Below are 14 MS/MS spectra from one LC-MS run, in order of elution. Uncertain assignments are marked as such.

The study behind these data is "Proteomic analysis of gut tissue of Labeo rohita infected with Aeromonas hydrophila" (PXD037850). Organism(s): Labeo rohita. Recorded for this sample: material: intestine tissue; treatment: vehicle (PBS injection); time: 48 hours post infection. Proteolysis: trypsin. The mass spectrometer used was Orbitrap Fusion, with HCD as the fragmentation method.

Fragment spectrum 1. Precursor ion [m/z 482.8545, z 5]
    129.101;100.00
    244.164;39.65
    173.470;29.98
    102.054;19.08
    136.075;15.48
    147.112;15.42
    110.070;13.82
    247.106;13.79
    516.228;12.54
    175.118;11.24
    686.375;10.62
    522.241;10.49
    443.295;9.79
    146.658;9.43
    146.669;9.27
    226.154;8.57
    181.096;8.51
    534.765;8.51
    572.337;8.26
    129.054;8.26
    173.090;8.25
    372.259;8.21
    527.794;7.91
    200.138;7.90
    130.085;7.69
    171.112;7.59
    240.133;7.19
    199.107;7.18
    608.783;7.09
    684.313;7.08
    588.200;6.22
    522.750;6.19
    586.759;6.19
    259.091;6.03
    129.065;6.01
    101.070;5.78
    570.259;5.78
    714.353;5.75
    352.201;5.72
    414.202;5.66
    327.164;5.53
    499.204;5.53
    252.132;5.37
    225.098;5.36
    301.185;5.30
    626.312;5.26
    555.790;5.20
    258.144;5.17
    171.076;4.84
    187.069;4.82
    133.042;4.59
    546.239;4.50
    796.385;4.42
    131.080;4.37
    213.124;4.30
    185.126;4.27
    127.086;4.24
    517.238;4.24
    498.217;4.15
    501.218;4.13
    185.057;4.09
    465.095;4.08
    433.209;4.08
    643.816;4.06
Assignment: KEEEPAKEAESKPTAVNEAKPK
Reliability: 0.90
Bond coverage: 10 of 21
Identified fragments: 129.101: y1-18, 244.164: y2, 102.054: imm. E, 147.112: y1, 516.228: b4, 686.375: y6, 443.295: y4, 226.154: y2-18, 572.337: y5, 372.259: y3, 527.794: y10^2, 130.085: y1-17, 240.133: b2-18, 684.313: b6, 352.201: y10^3, 499.204: b4-17, 626.312: int(PAKEAE), 258.144: b2, 498.217: b4-18

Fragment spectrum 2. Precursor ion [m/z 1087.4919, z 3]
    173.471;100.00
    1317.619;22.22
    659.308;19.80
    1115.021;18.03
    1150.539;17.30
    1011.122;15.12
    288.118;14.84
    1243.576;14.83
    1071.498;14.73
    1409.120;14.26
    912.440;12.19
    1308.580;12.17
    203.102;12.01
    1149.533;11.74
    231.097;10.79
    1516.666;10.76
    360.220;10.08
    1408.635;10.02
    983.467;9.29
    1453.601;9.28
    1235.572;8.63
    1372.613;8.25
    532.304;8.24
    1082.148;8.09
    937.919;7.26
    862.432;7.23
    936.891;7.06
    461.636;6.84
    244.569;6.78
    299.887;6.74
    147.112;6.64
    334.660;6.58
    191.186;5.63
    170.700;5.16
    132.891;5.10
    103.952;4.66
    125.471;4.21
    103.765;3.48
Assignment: TEGASAEEGEAPKENKEDAPAGTETNDTAAAAK
Reliability: 0.90
Bond coverage: 14 of 32
Identified fragments: 1317.619: y14, 659.308: y14^2, 1115.021: y22^2, 1150.539: y23^2, 288.118: b3, 1243.576: y25^2, 203.102: a2, 1149.533: y12, 231.097: b2, 360.220: y4, 1372.613: y27^2, 532.304: y6, 937.919: y19^2, 862.432: y9, 936.891: b18^2, 147.112: y1

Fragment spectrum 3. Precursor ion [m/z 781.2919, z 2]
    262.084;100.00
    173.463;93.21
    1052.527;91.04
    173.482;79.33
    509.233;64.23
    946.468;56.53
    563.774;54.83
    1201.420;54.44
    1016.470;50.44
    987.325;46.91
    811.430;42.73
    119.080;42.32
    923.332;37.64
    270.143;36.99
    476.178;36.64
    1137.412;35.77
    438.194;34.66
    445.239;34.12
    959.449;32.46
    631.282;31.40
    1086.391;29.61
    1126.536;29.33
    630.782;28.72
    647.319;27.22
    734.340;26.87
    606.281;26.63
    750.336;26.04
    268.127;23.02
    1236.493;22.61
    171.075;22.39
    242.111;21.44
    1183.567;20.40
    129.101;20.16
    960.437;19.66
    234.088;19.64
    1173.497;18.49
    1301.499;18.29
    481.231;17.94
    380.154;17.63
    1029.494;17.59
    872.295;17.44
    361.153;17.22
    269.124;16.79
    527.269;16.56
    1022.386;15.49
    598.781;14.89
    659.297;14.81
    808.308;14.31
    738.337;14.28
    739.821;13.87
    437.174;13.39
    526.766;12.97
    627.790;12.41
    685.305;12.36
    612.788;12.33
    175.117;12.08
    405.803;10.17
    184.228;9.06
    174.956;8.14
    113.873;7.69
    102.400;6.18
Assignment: TC[Carbamidomethyl]VDVDEC[Carbamidomethyl]M[Oxidation]M[Oxidation]NR
Reliability: 0.99
Bond coverage: 6 of 11
Identified fragments: 262.084: b2, 1201.420: y9, 987.325: y7, 923.332: y7-64, 476.178: b4, 1086.391: y8, 1236.493: y10-64, 234.088: a2, 872.295: y6, 361.153: b3, 175.117: y1

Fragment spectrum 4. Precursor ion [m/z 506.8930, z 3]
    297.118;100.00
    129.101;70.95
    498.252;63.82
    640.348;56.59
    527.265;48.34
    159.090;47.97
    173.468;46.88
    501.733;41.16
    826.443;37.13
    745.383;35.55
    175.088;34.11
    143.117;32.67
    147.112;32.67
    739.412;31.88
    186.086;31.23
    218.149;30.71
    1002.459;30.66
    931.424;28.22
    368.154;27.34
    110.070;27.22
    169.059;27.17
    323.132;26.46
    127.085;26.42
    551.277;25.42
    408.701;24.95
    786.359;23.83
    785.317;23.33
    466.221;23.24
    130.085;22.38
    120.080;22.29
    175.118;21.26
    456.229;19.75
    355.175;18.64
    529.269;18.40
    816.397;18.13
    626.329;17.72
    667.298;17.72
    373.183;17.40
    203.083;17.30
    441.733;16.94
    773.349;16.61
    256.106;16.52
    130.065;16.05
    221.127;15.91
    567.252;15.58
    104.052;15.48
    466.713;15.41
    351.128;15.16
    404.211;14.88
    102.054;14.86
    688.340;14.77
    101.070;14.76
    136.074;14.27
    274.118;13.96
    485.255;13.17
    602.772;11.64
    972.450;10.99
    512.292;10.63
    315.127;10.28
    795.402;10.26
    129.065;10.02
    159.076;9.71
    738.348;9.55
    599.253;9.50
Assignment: QGAEWMSPNQENK
Reliability: 0.85
Bond coverage: 4 of 12
Identified fragments: 129.101: y1-18, 159.090: imm. W, 147.112: y1, 186.086: b2, 368.154: b4-18, 169.059: b2-17, 408.701: y7^2, 130.085: y1-17, 816.397: y7, 667.298: y11^2, 567.252: y9^2, 104.052: imm. M, 102.054: imm. E, 101.070: a1

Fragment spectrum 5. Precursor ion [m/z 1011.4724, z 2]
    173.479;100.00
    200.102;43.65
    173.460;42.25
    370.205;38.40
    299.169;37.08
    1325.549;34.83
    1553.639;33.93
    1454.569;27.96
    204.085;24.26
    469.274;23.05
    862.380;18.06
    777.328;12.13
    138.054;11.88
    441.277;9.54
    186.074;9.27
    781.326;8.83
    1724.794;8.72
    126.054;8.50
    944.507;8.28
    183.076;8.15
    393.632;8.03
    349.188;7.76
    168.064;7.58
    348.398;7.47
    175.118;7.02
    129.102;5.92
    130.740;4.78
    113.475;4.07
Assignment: AQVAVVEGDDEKSSEEAMK
Reliability: 0.90
Bond coverage: 8 of 18
Identified fragments: 200.102: b2, 370.205: b4, 299.169: b3, 1325.549: y12, 1553.639: y14, 1454.569: y13, 469.274: b5, 862.380: y16^2, 777.328: y14^2, 441.277: a5, 781.326: y7, 183.076: b2-17, 349.188: y3, 129.102: y1-18

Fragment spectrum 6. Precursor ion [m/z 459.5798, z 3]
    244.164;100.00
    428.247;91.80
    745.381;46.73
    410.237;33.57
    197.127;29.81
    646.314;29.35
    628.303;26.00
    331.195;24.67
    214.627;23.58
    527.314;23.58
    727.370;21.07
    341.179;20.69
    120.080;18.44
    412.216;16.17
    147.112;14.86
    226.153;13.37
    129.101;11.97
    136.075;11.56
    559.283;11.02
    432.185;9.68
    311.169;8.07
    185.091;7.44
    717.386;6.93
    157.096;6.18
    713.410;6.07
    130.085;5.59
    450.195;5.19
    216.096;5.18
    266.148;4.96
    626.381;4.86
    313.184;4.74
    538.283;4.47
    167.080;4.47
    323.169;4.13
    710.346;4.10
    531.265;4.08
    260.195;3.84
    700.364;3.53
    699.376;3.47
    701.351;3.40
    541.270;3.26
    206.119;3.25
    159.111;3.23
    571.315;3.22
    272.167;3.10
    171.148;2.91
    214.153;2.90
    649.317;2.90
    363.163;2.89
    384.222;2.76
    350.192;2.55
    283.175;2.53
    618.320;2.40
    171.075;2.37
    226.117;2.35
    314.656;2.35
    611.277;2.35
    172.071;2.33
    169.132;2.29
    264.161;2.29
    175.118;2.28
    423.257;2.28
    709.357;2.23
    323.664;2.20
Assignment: KTTPVTMKMDPK
Reliability: 0.95
Bond coverage: 6 of 11
Identified fragments: 244.164: y2, 428.247: b4, 410.237: b4-18, 197.127: int(PV), 331.195: b3, 214.627: b4^2, 527.314: b5, 341.179: y3-18, 147.112: y1, 226.153: y2-18, 129.101: y1-18, 157.096: b3-18^2, 130.085: y1-17, 313.184: b3-18, 618.320: y5, 169.132: int(PV-28), 264.161: b5^2

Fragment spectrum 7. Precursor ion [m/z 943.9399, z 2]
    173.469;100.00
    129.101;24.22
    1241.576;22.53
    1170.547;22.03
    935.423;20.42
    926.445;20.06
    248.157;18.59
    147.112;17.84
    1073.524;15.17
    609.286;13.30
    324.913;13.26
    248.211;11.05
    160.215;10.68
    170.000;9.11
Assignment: KMEQEASFLESTEETK
Reliability: 0.90
Bond coverage: 4 of 15
Identified fragments: 129.101: y1-18, 1241.576: y11, 1170.547: y10, 935.423: p-17^2, 248.157: y2, 147.112: y1

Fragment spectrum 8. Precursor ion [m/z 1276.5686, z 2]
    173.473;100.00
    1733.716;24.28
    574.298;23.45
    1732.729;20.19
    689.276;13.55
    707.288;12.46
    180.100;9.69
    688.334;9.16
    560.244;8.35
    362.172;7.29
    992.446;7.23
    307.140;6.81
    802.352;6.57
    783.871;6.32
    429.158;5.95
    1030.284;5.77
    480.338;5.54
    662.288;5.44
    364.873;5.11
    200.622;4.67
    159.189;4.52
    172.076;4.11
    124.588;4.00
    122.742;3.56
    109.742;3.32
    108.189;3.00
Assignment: IM[Oxidation]TTDEIPVDVDEC[Carbamidomethyl]TENPGIC[Carbamidomethyl]K
Reliability: 0.90
Bond coverage: 6 of 21
Identified fragments: 574.298: y5, 1732.729: y15, 689.276: b6-18, 707.288: b6, 688.334: y6, 560.244: b5-18, 362.172: b3, 307.140: y2, 802.352: b7-18

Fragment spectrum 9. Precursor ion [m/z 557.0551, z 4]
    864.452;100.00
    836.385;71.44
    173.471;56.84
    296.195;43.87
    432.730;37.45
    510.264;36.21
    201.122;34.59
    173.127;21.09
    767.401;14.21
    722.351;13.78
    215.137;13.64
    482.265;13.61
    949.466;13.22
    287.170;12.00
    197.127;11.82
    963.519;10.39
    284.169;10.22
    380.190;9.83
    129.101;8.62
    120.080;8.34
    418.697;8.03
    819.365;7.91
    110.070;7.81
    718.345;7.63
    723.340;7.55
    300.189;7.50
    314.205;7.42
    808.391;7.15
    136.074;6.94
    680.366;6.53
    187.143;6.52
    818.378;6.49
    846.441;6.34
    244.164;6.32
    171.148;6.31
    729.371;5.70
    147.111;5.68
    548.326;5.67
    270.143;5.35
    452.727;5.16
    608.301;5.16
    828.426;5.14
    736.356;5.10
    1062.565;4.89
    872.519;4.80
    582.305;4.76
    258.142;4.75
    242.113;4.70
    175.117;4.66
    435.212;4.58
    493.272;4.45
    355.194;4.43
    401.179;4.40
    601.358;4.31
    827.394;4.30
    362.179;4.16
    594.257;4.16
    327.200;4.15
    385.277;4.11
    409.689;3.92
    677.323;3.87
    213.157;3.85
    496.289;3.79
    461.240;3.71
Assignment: ELHLDNNILTVVPSGLPEHK
Reliability: 0.99
Bond coverage: 15 of 19
Identified fragments: 864.452: y8, 836.385: b7, 296.195: int(VVP), 432.730: y8^2, 510.264: y4, 201.122: int(TV), 173.127: int(TV-28), 767.401: y7, 722.351: b6, 215.137: a2, 482.265: y9^2, 949.466: b8, 197.127: int(VP), 963.519: y9, 284.169: y2, 380.190: b3, 129.101: y1-18, 418.697: b7^2, 819.365: b7-17, 110.070: imm. H, 300.189: int(TVV), 314.205: int(LTV), 808.391: a7, 680.366: y6, 818.378: b7-18, 846.441: y8-18, 147.111: y1, 608.301: b5, 1062.565: b9, 582.305: b10^2, 258.142: int(SGL), 242.113: int(PSG), 493.272: b4, 355.194: int(PSGL), 362.179: b3-18, 409.689: b7-18^2

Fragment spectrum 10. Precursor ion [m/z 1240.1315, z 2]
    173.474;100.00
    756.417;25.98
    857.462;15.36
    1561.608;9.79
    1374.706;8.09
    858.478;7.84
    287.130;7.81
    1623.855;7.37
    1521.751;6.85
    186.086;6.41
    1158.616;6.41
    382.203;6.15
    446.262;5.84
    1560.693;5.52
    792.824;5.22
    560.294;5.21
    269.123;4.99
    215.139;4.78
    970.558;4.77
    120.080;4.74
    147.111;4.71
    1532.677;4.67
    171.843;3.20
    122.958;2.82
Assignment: GQTLLDQTTFTDTSITPVNEVAK
Reliability: 0.99
Bond coverage: 11 of 22
Identified fragments: 756.417: y7, 857.462: y8, 1374.706: y13, 287.130: b3, 1521.751: y14, 186.086: b2, 1158.616: y11, 382.203: b4-18, 446.262: y4, 560.294: y5, 269.123: b3-18, 215.139: int(TL), 970.558: y9, 120.080: imm. F, 147.111: y1

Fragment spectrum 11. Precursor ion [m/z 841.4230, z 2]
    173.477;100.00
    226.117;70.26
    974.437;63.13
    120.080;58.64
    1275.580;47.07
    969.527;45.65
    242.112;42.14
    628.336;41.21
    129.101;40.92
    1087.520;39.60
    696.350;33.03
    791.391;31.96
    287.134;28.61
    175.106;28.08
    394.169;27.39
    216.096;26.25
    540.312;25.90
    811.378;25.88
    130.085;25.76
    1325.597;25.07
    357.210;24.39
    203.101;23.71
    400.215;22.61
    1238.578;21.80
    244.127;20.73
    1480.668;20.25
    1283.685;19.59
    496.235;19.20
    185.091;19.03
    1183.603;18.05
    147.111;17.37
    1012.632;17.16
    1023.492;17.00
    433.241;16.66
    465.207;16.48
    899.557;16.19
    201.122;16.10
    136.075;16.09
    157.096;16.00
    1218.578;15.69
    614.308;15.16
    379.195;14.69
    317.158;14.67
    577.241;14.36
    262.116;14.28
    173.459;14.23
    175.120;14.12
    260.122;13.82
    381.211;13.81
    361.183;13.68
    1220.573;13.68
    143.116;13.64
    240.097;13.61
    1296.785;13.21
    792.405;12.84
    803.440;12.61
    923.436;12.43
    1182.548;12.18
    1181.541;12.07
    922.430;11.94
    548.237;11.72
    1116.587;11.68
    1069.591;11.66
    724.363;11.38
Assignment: [Gln->pyro-Glu]-QGPQATEAIAEAVAQSK
Reliability: 0.90
Bond coverage: 6 of 16
Identified fragments: 969.527: y10-18, 129.101: y1-18, 394.169: b4, 130.085: y1-17, 147.111: y1, 433.241: y4, 465.207: b5, 803.440: y8, 548.237: b6-18, 1116.587: y11
Probably mixed in: TTGFGMIYDSLDYAK [z=2] - 203.101: b2, 260.122: b3, 381.211: y3, 496.235: y4, 696.350: y6, 811.378: y7, 974.437: y8, 1087.520: y9, 1275.580: y11

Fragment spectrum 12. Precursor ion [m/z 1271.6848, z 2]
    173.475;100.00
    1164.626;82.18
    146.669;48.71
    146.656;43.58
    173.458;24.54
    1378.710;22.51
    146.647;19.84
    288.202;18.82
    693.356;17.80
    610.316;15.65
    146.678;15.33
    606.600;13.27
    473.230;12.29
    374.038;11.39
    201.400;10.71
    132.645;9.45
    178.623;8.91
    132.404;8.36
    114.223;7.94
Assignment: [Gln->pyro-Glu]-QASLNLTIVDKPDPPAGIPAASDIR
Reliability: 0.60
Identified fragments: 1164.626: y12, 1378.710: b13, 288.202: y2, 693.356: b7-18, 610.316: b6, 473.230: y4-17

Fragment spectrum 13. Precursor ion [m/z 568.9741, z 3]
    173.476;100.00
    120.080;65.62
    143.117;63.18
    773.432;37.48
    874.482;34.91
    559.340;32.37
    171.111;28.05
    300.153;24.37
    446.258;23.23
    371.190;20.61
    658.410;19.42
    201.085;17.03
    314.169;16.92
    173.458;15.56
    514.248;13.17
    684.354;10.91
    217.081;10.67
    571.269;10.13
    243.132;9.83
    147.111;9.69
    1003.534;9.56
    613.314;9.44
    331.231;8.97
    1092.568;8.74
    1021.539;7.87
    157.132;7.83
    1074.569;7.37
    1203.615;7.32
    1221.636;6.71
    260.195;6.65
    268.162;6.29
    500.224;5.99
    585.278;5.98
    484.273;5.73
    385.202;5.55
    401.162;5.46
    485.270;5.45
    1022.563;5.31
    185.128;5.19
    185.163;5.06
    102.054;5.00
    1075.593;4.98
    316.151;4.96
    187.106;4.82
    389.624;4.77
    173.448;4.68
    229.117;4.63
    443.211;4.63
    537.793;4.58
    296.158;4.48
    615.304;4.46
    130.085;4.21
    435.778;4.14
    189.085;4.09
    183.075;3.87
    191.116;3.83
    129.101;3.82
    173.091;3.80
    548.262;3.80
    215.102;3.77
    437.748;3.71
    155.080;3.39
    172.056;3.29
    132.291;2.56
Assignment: AVEAIEAFTDVIDAIK
Reliability: 0.99
Bond coverage: 14 of 15
Identified fragments: 120.080: imm. F, 143.117: a2, 773.432: y7, 874.482: y8, 559.340: y5, 171.111: b2, 300.153: b3, 446.258: y4, 371.190: b4, 658.410: y6, 201.085: int(EA), 314.169: int(EAI), 684.354: b7, 217.081: int(TD), 243.132: int(IE), 147.111: y1, 1003.534: y9-18, 613.314: b6, 331.231: y3, 1021.539: y9, 157.132: int(AI-28), 1074.569: y10-18, 1203.615: y11-18, 1221.636: y11, 260.195: y2, 484.273: b5, 385.202: int(AIEA), 185.128: int(AI), 102.054: imm. E, 187.106: int(DV-28), 229.117: int(VE), 443.211: int(EAIE), 537.793: y10-18^2, 296.158: int(EAI-18), 130.085: y1-17, 189.085: int(TD-28), 183.075: int(EA-18), 129.101: y1-18, 173.091: int(EA-28), 215.102: int(DV), 437.748: y8^2

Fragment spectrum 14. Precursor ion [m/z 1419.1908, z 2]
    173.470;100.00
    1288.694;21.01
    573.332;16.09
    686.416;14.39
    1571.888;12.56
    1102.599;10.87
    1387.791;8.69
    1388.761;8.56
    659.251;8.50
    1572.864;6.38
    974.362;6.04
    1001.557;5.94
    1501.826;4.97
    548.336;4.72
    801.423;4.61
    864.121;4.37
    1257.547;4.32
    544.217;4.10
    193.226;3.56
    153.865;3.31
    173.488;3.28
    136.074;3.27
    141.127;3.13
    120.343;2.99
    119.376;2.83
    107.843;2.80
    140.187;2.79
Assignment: YEPESTEDWEALVSVTSLDLPTSLR
Reliability: 0.90
Bond coverage: 6 of 24
Identified fragments: 1288.694: y12, 573.332: y5, 686.416: y6, 1571.888: y15, 1102.599: y10, 659.251: int(PESTED), 1001.557: y9, 136.074: imm. Y